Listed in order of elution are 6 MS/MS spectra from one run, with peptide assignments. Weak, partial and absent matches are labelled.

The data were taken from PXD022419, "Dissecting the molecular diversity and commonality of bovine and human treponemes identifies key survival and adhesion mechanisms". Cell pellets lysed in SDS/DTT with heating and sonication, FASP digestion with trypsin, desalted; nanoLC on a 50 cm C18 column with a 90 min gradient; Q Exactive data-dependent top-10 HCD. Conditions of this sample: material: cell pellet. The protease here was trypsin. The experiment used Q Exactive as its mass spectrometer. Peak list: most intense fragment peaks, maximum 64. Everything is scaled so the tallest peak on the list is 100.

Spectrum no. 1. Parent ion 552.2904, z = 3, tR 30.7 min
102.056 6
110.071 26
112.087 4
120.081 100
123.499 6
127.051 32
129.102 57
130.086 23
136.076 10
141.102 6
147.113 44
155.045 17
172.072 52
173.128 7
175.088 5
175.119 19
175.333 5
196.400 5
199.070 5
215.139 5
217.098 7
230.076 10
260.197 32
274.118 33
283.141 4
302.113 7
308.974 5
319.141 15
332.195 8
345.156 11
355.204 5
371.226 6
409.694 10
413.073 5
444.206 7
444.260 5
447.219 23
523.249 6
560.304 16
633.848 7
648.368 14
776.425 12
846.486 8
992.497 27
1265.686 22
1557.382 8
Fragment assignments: 120.081 (F immonium), 129.102 (y1-H2O), 172.072 (b2), 147.113 (y1), 260.197 (y2), 110.071 (H immonium), 130.086 (y1-NH3), 1265.686 (y11), 155.045 (b2-NH3), 319.141 (b3), 302.113 (b3-NH3), 102.056 (E immonium), 371.226 (y3-H2O), 283.141 (int. PAN)
Call: GNFAPANHSEKIEIK (90%)
Calculated mass: 1653.8475 Da

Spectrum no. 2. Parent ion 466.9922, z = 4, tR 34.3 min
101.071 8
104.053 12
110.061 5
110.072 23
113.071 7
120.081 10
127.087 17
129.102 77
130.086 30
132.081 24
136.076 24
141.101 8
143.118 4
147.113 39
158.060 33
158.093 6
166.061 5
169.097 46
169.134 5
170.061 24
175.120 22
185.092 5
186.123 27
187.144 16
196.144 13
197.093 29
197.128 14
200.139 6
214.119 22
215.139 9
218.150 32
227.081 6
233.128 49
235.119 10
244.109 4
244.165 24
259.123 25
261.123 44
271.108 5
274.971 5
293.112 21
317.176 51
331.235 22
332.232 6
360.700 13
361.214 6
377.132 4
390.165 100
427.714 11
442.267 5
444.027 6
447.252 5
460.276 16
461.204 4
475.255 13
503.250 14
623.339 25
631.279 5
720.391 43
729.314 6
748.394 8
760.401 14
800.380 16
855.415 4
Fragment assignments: nothing assigned
Call: no confident match

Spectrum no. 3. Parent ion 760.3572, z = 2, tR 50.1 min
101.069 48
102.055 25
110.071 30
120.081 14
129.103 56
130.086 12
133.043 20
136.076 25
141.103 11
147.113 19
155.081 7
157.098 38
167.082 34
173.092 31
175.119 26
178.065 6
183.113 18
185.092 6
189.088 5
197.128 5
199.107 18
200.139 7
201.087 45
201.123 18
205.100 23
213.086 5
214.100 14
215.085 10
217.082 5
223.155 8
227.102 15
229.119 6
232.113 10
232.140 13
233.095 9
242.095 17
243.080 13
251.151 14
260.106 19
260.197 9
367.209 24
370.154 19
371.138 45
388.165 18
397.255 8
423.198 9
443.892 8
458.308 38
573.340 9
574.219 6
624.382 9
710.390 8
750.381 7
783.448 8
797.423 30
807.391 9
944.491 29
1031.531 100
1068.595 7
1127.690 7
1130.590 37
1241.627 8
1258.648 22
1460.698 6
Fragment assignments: nothing assigned
Call: not identified
Part of the spectrum fits: QMQVSFSHDLLGR, charge 2, m/z 759.38; its peaks: 175.119 (y1), 232.140 (y2), 260.106 (b2), 388.165 (b3), 458.308 (y4), 573.340 (y5), 710.390 (y6), 797.423 (y7), 944.491 (y8), 1031.531 (y9), 1130.590 (y10), 1258.648 (y11)

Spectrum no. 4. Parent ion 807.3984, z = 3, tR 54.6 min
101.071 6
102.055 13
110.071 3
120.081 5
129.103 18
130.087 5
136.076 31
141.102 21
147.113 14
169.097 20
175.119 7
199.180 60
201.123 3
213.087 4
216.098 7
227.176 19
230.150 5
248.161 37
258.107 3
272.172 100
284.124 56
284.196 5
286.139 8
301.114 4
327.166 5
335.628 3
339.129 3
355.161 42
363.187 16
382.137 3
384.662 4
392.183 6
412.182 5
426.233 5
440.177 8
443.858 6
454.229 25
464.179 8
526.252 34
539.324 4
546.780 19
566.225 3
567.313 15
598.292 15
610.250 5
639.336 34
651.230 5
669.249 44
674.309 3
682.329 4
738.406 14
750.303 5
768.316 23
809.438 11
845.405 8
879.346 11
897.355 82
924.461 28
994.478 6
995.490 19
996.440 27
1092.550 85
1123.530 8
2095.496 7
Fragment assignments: nothing assigned
Call: no reliable match

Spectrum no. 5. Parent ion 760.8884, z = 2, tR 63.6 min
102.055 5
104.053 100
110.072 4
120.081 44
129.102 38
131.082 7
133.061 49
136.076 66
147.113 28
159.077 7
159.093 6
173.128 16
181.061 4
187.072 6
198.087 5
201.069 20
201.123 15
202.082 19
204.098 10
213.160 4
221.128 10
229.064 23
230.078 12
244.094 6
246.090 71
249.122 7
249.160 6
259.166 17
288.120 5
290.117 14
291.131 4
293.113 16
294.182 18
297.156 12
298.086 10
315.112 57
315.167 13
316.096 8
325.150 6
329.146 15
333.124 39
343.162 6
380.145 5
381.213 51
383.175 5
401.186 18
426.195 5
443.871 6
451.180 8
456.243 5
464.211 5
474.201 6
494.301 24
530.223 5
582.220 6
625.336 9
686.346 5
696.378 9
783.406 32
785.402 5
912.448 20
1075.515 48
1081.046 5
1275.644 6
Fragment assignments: nothing assigned
Call: not identified
Part of the spectrum fits: MNSLYESAMLSFK, charge 2, m/z 760.86; its peaks: 147.113 (y1), 246.090 (b2), 294.182 (y2), 333.124 (b3), 381.213 (y3), 494.301 (y4), 625.336 (y5), 696.378 (y6), 783.406 (y7), 912.448 (y8), 1075.515 (y9)

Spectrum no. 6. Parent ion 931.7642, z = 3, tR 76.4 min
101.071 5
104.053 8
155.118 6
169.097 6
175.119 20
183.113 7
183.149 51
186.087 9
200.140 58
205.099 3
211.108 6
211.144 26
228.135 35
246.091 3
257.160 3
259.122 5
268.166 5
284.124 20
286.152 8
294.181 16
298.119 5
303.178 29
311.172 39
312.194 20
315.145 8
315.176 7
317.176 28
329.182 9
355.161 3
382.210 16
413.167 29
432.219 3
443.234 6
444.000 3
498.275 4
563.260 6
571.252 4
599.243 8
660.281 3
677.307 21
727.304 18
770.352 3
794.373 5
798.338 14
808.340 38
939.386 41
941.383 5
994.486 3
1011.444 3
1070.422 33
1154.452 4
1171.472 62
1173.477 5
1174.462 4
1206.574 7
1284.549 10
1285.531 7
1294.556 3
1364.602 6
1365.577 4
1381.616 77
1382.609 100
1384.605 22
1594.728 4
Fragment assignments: nothing assigned
Call: no confident match
Part of the spectrum fits: NLTAPADEWQAGGVPLTMMMNMEQR, charge 3, m/z 931.10; its peaks: 175.119 (y1), 228.135 (b2), 303.178 (y2), 329.182 (b3), 432.219 (y3), 563.260 (y4), 677.307 (y5), 808.340 (y6), 939.386 (y7), 1070.422 (y8), 1171.472 (y9), 1284.549 (y10), 1381.616 (y11), 1594.728 (y14)